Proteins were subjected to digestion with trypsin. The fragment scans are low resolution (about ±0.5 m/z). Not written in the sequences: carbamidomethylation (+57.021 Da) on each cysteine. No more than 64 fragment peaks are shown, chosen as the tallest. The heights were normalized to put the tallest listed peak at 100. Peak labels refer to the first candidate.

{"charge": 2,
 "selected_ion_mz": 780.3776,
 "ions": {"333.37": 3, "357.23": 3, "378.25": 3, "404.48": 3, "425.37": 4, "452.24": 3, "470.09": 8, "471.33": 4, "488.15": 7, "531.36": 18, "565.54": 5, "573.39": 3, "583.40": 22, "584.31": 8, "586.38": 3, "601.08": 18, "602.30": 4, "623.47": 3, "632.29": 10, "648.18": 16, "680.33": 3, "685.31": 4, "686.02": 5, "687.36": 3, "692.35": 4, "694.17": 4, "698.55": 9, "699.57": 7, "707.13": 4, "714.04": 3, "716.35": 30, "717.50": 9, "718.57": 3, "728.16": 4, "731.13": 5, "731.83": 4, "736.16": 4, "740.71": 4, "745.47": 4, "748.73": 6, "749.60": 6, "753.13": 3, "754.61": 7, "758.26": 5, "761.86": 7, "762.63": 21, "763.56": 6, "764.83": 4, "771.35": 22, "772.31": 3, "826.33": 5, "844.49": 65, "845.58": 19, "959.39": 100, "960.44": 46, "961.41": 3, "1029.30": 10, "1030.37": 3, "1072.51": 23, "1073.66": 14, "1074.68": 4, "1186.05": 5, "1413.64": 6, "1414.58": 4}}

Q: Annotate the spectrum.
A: 959.39 = y9, 844.49 = y8, 960.44 = y9+i, 716.35 = b7, 1072.51 = y10, 771.35 = prec-H2O²⁺, 583.40 = b6-H2O, 845.58 = y8+i, 531.36 = y5, 1073.66 = y10+i, 1029.30 = b10, 632.29 = y6, 717.50 = b7+i, 584.31 = b6-H2O+i, 488.15 = b5, 1413.64 = b14, 826.33 = y8-H2O, 1414.58 = b14+i, 573.39 = a6, 357.23 = b4-H2O, 1030.37 = b10+i

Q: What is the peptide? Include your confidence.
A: TASDLIDPDTPESAK [near certain, 99%]

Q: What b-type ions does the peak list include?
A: b5, b7, b10 and b14.

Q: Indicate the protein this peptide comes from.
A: Glycoside hydrolase family 16 protein (M408DRAFT_75317, A0A0C2WEJ9), residues 152 to 166.